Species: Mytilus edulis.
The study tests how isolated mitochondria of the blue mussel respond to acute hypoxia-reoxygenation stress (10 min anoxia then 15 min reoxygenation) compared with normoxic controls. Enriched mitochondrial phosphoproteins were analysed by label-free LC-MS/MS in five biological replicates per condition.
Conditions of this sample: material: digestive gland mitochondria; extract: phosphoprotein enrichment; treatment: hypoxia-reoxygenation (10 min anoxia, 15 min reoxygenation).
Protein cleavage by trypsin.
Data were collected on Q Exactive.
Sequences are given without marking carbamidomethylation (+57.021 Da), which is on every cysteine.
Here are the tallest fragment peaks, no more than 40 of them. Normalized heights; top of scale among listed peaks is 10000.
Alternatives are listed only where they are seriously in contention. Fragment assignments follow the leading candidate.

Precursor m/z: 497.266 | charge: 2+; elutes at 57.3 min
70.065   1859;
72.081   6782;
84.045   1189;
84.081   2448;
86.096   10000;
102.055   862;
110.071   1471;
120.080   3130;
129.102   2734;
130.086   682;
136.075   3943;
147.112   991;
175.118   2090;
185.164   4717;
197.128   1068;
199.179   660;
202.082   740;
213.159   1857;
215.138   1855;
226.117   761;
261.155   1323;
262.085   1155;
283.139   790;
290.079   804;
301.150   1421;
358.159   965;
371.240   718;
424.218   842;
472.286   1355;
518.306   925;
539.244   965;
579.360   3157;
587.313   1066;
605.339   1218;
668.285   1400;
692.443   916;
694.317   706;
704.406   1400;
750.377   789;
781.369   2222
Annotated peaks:
147.112	y1
261.155	y2
424.218	y3
539.244	y4
668.285	y5
781.369	y6
213.159	b2
129.102	y1-H2O
130.086	y1-NH3
185.164	a2
358.159	internal IED
72.081	imm(V)
84.045	imm(E-H2O)
84.081	imm(K-NH3)
86.096	imm(L/I)
102.055	imm(E)
136.075	imm(Y)
Proposed peptides: {"VLIEDYNK": "99%"}
Modifications: none; Molecular formula: C45H72N10O15; Matched intensity: 59%; Bonds covered: 6 of 7; Taxon: Mytilus edulis